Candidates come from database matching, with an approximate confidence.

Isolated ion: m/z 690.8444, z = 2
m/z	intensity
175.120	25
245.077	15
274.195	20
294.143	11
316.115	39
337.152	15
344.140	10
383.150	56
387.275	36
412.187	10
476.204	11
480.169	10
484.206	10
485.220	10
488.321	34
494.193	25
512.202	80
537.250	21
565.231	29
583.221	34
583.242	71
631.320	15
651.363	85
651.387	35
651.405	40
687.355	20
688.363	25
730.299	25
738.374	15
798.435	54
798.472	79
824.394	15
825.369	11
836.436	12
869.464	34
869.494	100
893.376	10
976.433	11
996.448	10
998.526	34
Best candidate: (pyro)-QGVDEAFYTLVR (secure)
Monoisotopic mass: 1379.6721 Da | Mass error: +1.5 ppm | Intensity explained: 48% | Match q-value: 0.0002 | Source protein: small monomeric GTPase (D915_001317, A0A4E0RJF7) | Order not shown by the fragments: Q1-D4, L10-V11
Marked peaks:
175.120: y1
387.275: y3
488.321: y4
651.387: y5
869.494: y7
998.526: y8
512.202: b5
583.242: b6
730.299: b7
893.376: b8
494.193: b5-H2O
565.231: b6-H2O
484.206: a5
245.077: int(DE)
316.115: int(DEA)
412.187: int(FYT)

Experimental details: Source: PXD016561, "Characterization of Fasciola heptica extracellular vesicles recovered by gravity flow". organism=Fasciola hepatica. The study characterises the protein cargo of extracellular vesicles released in vitro by adult Fasciola hepatica and isolated by a gravity flow dialysis method, comparing it with vesicles from differential centrifugation, and tests their immunomodulatory effects on murine dendritic cells. The deposited data are a shotgun proteomics identification of the gravity-flow vesicles. Recorded for this sample: material: extracellular vesicles from excretory-secretory products; time: adult stage, 5 h culture; extract: gravity flow dialysis isolation. Peptides were generated by digestion with trypsin.